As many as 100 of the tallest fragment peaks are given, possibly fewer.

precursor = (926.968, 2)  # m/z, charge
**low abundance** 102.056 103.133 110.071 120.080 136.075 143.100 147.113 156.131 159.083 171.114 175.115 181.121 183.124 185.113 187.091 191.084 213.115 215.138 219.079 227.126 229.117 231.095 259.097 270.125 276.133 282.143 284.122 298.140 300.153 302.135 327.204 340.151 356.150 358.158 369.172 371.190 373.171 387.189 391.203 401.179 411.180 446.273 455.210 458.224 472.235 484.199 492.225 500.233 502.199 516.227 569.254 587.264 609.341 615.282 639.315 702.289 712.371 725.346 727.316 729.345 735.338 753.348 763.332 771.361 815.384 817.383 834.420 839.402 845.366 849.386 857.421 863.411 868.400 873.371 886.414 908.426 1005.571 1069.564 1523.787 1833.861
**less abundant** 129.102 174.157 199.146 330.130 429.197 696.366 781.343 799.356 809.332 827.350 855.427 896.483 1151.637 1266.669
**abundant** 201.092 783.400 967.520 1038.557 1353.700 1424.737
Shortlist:
1) AEEVASDIAALSSYGTIR [99%]
PTMs: none
Chemical formula: C79H129N21O30
Monoisotopic mass: 1851.9214 Da
Intensity explained: 55%
Bond coverage: 12 of 17
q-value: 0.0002
Specificity: one end was not made by the enzyme
Residues whose order the peaks leave open: A1-E3, G15-R18
Ions assigned: y10 (1038.557) | y13 (1353.700) | y14 (1424.737) | y9 (967.520) | y7 (783.400) | b3 (330.130) | y8 (896.483) | y11 (1151.637) | y12 (1266.669) | y6 (696.366) | b4 (429.197) | b7 (702.289) | b5 (500.233) | imm E (102.056) | y4 (446.273) | b8 (815.384) | VA internal (171.114) | b9 (886.414) | imm Y (136.075) | y5 (609.341) | EVAS internal (387.189) | EV internal (229.117) | EVA internal (300.153) | EEV-18 internal (340.151) | b6 (587.264) | b9-18 (868.400) | EEV internal (358.158) | VASD internal (373.171) | DIAA internal (371.190) | b6-18 (569.254) | a3 (302.135) | EVA-18 internal (282.143) | TI internal (215.138)

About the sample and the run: Digestion was done with trypsin.